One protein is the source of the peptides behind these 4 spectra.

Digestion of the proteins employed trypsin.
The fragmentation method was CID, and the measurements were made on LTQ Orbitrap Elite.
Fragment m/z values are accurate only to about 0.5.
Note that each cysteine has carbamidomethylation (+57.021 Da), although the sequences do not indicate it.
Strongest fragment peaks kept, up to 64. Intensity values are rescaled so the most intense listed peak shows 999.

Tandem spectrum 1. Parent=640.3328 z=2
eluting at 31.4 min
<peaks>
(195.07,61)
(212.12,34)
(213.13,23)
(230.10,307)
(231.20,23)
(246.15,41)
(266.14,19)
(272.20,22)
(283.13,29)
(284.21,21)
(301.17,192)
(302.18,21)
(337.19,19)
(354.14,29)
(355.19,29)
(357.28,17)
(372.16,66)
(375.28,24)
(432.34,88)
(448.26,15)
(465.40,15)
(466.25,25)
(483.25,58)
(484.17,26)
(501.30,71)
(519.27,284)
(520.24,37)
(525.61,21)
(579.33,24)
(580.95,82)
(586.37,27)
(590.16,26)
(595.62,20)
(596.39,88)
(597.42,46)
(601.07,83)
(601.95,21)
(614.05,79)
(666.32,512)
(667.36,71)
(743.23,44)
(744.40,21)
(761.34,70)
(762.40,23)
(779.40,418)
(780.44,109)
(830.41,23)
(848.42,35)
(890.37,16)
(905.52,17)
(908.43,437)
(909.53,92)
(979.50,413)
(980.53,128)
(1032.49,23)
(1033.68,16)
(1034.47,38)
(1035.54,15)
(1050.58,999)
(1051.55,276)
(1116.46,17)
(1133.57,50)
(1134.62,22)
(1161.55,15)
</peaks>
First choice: TQAAELFSGEVK - 99%
Matched peaks: 246.15 y_2, 375.28 y_3, 432.34 y_4, 519.27 y_5, 666.32 y_6, 779.40 y_7, 908.43 y_8, 979.50 y_9, 1050.58 y_10, 230.10 b_2, 301.17 b_3, 372.16 b_4, 761.34 b_7, 848.42 b_8, 905.52 b_9, 1034.47 b_10, 1133.57 b_11, 1032.49 y_10-H2O, 1161.55 y_11-NH3, 580.95 y_11-H2O++, 212.12 b_2-H2O, 283.13 b_3-H2O, 354.14 b_4-H2O, 355.19 b_4-NH3, 483.25 b_5-H2O, 596.39 b_6-H2O, 830.41 b_8-H2O, 586.37 a_6, 520.24 y_5 isotope, 667.36 y_6 isotope, 780.44 y_7 isotope, 909.53 y_8 isotope, 980.53 y_9 isotope, 1033.68 y_10-H2O isotope, 1035.54 b_10 isotope, 1051.55 y_10 isotope, 1134.62 b_11 isotope

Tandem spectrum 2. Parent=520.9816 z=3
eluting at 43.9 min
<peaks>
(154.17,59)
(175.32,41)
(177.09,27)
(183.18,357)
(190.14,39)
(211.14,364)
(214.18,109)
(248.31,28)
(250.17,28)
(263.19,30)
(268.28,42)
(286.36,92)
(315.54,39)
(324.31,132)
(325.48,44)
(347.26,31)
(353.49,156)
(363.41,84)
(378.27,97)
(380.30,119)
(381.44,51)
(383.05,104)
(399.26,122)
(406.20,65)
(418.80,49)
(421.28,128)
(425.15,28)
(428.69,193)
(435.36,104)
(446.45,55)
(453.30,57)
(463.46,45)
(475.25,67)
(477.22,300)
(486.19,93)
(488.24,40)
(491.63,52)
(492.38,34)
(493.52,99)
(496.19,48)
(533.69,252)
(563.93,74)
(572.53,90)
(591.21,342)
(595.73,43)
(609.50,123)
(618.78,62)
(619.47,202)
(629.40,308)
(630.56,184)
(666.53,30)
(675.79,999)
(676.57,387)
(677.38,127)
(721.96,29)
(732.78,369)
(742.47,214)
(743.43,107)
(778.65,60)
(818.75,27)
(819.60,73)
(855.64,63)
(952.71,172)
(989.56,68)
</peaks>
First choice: PLLGDIPLLGHLFR - 99%
Matched peaks: 175.32 y_1, 435.36 y_3, 572.53 y_4, 629.40 y_5, 742.47 y_6, 855.64 y_7, 428.69 y_7++, 952.71 y_8, 477.22 y_8++, 533.69 y_9++, 591.21 y_10++, 619.47 y_11++, 675.79 y_12++, 732.78 y_13++, 211.14 b_2, 324.31 b_3, 609.50 b_6, 819.60 b_8, 989.56 b_10, 563.93 b_11++, 363.41 b_4-H2O, 183.18 a_2, 743.43 y_6 isotope

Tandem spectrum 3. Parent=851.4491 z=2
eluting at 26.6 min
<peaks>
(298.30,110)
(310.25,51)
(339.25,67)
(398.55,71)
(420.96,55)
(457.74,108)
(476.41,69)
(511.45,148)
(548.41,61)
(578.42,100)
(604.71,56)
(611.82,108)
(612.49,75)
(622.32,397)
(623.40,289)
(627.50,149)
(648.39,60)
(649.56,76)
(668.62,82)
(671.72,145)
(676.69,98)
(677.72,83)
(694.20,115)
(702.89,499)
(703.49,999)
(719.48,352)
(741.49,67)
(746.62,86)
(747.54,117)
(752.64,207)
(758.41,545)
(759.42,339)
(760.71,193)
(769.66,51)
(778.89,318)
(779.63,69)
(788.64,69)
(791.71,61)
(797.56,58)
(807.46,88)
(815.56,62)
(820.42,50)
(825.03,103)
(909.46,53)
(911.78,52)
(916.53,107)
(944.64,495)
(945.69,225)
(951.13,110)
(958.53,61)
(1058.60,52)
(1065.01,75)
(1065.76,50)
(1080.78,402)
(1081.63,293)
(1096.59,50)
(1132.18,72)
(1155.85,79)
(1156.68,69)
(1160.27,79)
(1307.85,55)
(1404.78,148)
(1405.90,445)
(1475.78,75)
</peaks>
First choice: TPVPARPPGAPGGPTTTQ - 99%
Matched peaks: 758.41 y_8, 1080.78 y_12, 1307.85 y_14, 1404.78 y_15, 702.89 y_15++, 752.64 y_16++, 298.30 b_3, 622.32 b_6, 719.48 b_7, 944.64 b_10, 1155.85 b_13, 578.42 b_13++, 778.89 b_17++, 741.49 y_8-NH3, 694.20 y_15-H2O++, 788.64 a_8, 916.53 a_10, 759.42 y_8 isotope, 945.69 b_10 isotope, 1156.68 b_13 isotope

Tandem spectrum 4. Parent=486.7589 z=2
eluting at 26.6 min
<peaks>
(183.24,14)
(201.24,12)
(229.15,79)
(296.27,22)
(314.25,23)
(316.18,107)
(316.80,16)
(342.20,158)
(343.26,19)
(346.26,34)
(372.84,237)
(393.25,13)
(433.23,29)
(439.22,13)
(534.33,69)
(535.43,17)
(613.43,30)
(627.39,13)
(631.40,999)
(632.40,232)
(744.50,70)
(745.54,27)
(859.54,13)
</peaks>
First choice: IDIPTSGGGR - 99%
Matched peaks: 346.26 y_4, 433.23 y_5, 534.33 y_6, 631.40 y_7, 316.18 y_7++, 744.50 y_8, 372.84 y_8++, 229.15 b_2, 342.20 b_3, 627.39 b_6, 613.43 y_7-H2O, 314.25 a_3, 535.43 y_6 isotope, 632.40 y_7 isotope, 745.54 y_8 isotope

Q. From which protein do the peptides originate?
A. General secretion pathway protein D (gspD, Q1D9E0, Myxococcus xanthus).

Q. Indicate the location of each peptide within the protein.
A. IDIPTSGGGR (329-338), TPVPARPPGAPGGPTTTQ (371-388), TQAAELFSGEVK (387-398), PLLGDIPLLGHLFR (675-688).

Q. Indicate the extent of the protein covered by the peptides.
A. Of 863 residues, they cover 52 (6%).